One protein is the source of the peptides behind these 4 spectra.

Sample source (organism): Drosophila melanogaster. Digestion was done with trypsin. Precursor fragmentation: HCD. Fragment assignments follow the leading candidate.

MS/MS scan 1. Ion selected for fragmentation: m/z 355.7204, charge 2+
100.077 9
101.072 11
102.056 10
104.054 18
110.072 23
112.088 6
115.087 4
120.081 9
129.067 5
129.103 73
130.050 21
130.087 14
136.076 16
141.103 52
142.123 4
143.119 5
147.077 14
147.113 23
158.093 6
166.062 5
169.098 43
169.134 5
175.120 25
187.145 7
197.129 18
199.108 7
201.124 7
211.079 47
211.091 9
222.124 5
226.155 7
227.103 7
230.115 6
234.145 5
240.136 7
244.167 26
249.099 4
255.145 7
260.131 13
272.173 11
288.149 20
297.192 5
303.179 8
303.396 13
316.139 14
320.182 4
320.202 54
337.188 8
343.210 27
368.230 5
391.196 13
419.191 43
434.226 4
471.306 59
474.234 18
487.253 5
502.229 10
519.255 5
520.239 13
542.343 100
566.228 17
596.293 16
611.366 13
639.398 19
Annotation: y1 +R (175.120), y2 +P (272.173), y3 +A (343.210), y4 +K (471.306), y5 +A (542.343), y6 +P (639.398), y6²⁺ (320.202), b2 +AP (169.098), b3 +A (240.136), b4 +K (368.230), y1-NH3 (158.093), y2-NH3 (255.145), b3-H2O (222.124), a2 (141.103), PAK internal (297.192), immonium R-NH3 (112.088)
Candidate: APAKAPR
Posterior probability: 99%

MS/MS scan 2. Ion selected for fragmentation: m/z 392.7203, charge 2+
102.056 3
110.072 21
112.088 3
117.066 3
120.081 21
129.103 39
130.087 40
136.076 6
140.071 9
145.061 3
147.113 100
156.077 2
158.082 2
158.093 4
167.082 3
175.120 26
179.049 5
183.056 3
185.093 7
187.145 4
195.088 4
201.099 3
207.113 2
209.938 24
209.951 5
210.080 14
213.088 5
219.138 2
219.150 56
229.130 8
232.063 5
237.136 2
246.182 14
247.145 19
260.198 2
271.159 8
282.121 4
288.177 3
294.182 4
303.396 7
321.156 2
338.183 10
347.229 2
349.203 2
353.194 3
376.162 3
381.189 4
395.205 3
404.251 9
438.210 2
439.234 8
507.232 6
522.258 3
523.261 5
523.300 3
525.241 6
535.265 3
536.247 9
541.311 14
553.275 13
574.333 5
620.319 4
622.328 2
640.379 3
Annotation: y1 +K (147.113), y2 +I (260.198), y3 +S (347.229), y4 +G (404.251), y5 +H (541.311), y5²⁺ (271.159), y6 +V (640.379), y7²⁺ +G (349.203), b2 +SG (145.061), b4 +VH (381.189), b5 +G (438.210), b6 +S (525.241), y1-H2O (129.103), y1-NH3 (130.087), y5-H2O (523.300), b6-H2O (507.232), b7-H2O (620.319), a2 (117.066), a4 (353.194), HGS internal (282.121), HGSI internal (395.205), immonium H (110.072)
Candidate: SGVHGSIK
Posterior probability: 99%

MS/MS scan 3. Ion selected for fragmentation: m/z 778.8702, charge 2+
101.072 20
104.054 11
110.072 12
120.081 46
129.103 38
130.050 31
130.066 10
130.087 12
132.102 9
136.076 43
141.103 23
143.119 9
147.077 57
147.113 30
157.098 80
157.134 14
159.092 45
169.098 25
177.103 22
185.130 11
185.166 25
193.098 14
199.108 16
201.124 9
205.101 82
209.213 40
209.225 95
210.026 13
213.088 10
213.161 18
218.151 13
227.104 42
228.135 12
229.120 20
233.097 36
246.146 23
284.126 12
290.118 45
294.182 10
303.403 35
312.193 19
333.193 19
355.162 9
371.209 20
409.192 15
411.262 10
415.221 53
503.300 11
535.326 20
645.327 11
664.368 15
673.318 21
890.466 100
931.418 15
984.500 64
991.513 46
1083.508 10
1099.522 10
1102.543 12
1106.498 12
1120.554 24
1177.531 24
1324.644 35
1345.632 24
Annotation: y1 +K (147.113), y2 +A (218.151), y5 +GFL (535.326), y6 +E (664.368), y8 +PE (890.466), y9 +T (991.513), y10 +E (1120.554), y12 +GF (1324.644), b2 +TM (233.097), b3 +G (290.118), y1-H2O (129.103), y1-NH3 (130.087), y2-NH3 (201.124), y10-H2O (1102.543), a2 (205.101), PEEGFL internal (673.318), immonium M (104.054), immonium F (120.081)
Candidate: TMGFETPEEGFLAK
Posterior probability: 99%

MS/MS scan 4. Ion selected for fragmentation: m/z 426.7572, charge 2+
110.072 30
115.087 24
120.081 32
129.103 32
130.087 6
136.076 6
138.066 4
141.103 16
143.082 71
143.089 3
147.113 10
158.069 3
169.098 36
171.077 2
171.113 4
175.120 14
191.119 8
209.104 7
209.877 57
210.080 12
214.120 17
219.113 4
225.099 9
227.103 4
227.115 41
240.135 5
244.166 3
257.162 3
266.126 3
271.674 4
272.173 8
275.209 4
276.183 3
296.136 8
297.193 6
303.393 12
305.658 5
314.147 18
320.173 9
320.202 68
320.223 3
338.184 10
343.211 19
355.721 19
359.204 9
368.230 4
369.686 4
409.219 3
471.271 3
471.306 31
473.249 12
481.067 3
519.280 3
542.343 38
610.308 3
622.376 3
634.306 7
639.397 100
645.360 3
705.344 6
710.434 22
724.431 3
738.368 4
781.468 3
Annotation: y1 +R (175.120), y2 +P (272.173), y3 +A (343.211), y4 +K (471.306), y5 +A (542.343), y5²⁺ (271.674), y6 +P (639.397), y6²⁺ (320.202), y7 +A (710.434), y7²⁺ (355.721), y8 +A (781.468), b2 +AA (143.082), b3 +A (214.120), y6-NH3 (622.376), a2 (115.087), AP-CO internal (141.103), AP internal (169.098), AAP internal (240.135), PAK internal (297.193), APAK internal (368.230)
Candidate: AAAPAKAPR
Posterior probability: 99%

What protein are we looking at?
dihydrolipoyllysine-residue acetyltransferase (Dlat, Q9VM14).

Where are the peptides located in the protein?
TMGFETPEEGFLAK (123-136), SGVHGSIK (247-254), AAAPAKAPR (269-277), APAKAPR (271-277).

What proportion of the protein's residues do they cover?
31 of 512 residues, which is 6%.